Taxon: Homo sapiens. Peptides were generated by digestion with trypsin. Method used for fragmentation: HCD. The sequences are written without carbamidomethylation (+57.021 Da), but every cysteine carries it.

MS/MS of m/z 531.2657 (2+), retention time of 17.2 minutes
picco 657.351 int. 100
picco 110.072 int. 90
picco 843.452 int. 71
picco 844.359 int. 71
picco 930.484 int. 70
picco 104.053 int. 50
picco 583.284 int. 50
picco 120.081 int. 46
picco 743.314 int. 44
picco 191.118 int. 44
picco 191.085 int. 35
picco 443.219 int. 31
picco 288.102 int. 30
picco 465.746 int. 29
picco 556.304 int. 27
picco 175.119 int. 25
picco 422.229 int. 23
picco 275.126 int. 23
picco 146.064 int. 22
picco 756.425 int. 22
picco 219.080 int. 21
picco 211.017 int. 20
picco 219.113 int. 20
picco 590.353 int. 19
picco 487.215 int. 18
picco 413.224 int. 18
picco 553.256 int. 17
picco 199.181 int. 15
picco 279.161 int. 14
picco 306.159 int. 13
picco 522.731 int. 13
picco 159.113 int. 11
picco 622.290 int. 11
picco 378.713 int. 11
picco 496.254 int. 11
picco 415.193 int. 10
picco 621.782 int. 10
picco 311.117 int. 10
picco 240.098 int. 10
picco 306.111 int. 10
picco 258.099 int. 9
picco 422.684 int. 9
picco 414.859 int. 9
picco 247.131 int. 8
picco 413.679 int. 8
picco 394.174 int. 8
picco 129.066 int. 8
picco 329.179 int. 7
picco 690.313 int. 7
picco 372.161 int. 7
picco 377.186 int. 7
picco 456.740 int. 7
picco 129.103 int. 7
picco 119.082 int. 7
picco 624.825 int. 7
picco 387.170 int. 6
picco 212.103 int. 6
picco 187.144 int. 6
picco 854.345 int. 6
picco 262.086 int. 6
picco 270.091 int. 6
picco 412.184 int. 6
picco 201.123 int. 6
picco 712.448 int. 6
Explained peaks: imm. M (104.053) | imm. H (110.072) | y1 (175.119) | a2 (191.085) | internal-VT (201.123) | b2 (219.080) | b3-H2O (288.102) | b3 (306.111) | y2 (306.159) | y5^2+ (329.179) | y6^2+ (378.713) | b4-H2O (387.170) | y7-H2O^2+ (413.224) | y7^2+ (422.229) | y3 (443.219) | y8-H2O^2+ (456.740) | y8^2+ (465.746) | y4 (556.304) | y5 (657.351) | y6 (756.425) | y7 (843.452) | y8 (930.484)
Likeliest peptide: MSSVTLHMR
Probability: 99%
Molecular formula: C43H76N14O13S2 | Monoisotopic mass: 1060.5158 Da | Explained intensity: 52% | Bond coverage: 8 of 8 | From protein: Zinc finger protein 568 (ZNF568, Q3ZCX4) | Protein positions: 374-382 | Protein's organism: Homo sapiens | Measured neutral mass: 1060.517 Da | Stretches of unproven order: none
Probably co-isolated: AFTCSSSFR, 2+, precursor 531.74. Ions: b2 (219.113) | y4 (496.254) | y5 (583.284) | y6 (743.314) | y7 (844.359)